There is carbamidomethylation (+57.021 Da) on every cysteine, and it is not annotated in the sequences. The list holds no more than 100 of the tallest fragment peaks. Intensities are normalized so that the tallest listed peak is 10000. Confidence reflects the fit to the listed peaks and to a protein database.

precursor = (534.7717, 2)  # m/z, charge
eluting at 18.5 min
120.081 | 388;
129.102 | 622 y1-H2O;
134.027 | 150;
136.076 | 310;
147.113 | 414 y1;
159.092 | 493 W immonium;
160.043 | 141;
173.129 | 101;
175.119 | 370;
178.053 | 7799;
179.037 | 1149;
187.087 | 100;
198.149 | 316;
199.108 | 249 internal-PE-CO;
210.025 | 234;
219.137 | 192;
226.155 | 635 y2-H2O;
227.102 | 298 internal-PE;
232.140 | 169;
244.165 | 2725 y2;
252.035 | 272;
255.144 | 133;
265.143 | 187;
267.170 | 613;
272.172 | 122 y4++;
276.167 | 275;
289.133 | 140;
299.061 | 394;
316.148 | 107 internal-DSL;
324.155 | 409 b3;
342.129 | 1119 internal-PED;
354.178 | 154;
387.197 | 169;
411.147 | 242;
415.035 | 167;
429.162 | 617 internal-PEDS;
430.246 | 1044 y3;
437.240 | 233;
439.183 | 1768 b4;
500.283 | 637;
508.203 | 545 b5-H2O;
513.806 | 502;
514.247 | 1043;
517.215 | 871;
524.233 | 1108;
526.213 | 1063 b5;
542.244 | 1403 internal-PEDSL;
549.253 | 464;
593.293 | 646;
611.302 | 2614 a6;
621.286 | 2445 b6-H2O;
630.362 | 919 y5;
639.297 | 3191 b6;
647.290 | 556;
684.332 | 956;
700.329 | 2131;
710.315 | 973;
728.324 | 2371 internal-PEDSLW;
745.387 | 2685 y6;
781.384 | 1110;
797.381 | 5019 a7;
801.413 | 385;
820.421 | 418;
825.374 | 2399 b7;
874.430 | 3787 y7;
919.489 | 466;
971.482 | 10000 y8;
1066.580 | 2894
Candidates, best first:
1. PPEDSLWPK: 99%
Modified residues: none | Calculated mass: 1067.5288 Da | Mass error: +0.1 ppm | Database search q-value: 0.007 | Precursor neutral mass: 1067.529 Da | Specificity: one end was not made by the enzyme | Order not shown by the fragments: none

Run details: Sampled organism(s): Homo sapiens. Sample conditions: strain: FreeStyle 293-F; material: purified recombinant protein complex (EXT1-EXT2); genotype: co-expression of N-terminally truncated EXT1 and EXT2 (His-tagged, secreted); extract: in-gel trypsin digest. Peptides were generated by digestion with trypsin. Spectra were acquired on Q Exactive.